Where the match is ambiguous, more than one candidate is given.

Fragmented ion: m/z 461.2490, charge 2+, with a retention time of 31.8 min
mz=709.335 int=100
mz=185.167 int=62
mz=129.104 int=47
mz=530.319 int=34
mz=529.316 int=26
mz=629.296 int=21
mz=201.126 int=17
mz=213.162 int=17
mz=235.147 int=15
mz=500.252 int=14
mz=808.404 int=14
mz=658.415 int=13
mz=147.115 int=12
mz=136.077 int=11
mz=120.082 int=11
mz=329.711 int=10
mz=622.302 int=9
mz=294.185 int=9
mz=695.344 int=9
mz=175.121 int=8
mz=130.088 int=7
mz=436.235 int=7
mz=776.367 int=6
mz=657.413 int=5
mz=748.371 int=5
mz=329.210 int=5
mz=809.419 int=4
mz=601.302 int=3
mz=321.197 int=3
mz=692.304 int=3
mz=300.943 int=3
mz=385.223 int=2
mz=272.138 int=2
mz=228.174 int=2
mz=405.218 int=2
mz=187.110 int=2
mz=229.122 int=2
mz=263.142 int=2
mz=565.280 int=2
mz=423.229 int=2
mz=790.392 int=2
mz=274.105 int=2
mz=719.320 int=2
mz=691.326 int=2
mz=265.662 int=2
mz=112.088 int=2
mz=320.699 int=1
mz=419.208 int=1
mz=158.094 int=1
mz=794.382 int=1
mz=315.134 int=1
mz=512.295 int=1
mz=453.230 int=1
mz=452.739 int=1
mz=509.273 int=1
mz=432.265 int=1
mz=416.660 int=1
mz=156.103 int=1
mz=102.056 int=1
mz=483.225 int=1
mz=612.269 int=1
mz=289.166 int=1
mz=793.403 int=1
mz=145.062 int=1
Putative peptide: IVSGEFNR
How sure: 99%
PTMs: none
Elemental formula: C40H64N12O13
Monoisotopic mass: 920.4716 Da
Precursor error: +12.9 ppm
Share of listed intensity explained: 45%
Backbone bonds with an ion: 7 of 7
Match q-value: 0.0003
Order taken from the database: none
Explained peaks:
mz,ion
709.335,y6+
185.167,a2+
213.162,b2+
808.404,y7+
120.082,imm. F
622.302,y5+
175.121,y1+
436.235,y3+
692.304,y6-NH3+
272.138,y2-NH3+
187.110,int. VS
565.280,y4+
790.392,y7-H2O+
274.105,int. SGE
691.326,y6-H2O+
112.088,imm. R-NH3
419.208,y3-NH3+
158.094,y1-NH3+
452.739,parent-NH3++
102.056,imm. E
289.166,y2+
145.062,int. SG

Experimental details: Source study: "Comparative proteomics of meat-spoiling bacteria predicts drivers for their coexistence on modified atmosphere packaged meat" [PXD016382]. Recorded for this sample: material: bacterial cells; medium: meat simulation medium; time: exponential growth phase. Protease used: trypsin. The instrument in this experiment was Q Exactive HF-X; ions were fragmented by HCD.